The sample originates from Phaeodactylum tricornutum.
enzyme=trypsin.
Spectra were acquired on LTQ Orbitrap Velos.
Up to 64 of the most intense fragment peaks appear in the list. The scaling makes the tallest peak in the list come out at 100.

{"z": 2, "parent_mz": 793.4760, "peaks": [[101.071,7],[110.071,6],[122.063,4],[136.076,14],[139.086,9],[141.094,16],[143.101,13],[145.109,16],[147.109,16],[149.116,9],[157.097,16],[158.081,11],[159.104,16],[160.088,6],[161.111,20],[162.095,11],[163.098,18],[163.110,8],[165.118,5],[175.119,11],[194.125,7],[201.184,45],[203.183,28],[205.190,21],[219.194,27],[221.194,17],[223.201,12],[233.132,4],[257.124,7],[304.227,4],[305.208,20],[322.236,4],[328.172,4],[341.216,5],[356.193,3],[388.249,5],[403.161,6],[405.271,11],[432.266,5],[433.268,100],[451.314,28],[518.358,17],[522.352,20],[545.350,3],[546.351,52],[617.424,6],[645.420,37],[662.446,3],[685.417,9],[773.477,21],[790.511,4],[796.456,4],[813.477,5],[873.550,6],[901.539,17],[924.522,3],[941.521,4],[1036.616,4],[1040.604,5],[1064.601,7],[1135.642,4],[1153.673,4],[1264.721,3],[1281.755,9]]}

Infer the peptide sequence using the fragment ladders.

The precursor, m/z 793.4760 with charge state 2+, has neutral mass 1584.937 Da.

y series | from C-terminus | start H2O + H+ (19.018):
y1 451.314: +432.296 = K(+304.21)
y2 522.352: +71.038 = A
y3 685.417: +163.065 = Y
y4 813.477: +128.060 = Q
y5 941.521: +128.044 = Q
y6 1040.604: +99.083 = V
y7 1153.673: +113.069 = L/I
Last y ion to whole peptide (MH+): 432.27 = Q with the terminal +304.21

b-ion ladder, read starting at the N-terminus, from a single proton (1.007):
b1 433.268: +432.261 = Q with the terminal +304.21
b2 546.351: +113.083 = L/I
b3 645.420: +99.069 = V
b4 773.477: +128.057 = Q
b5 901.539: +128.062 = Q
b6 1064.601: +163.062 = Y
b7 1135.642: +71.041 = A
The last b ion falls 432.29 short of MH+ minus water, which corresponds to K(+304.21)

The assignment is [iTRAQ8plex]-QLVQQYAK[iTRAQ8plex], and calculation gives its mass as 1584.945 Da. Note that the steps do not separate L from I.

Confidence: very high
Matched peaks: y1 (451.314), y2 (522.352), y3 (685.417), y4 (813.477), y5 (941.521), y6 (1040.604), y7 (1153.673), b1 (433.268), b2 (546.351), b3 (645.420), b4 (773.477), b5 (901.539), b6 (1064.601), b7 (1135.642), y4-NH3 (796.456), y5-NH3 (924.522), a1 (405.271), a2 (518.358), a3 (617.424), internal QQ (257.124), internal LVQ (341.216), internal VQQ (356.193), immonium Q (101.071), immonium Y (136.076), cleaved tag (305.208)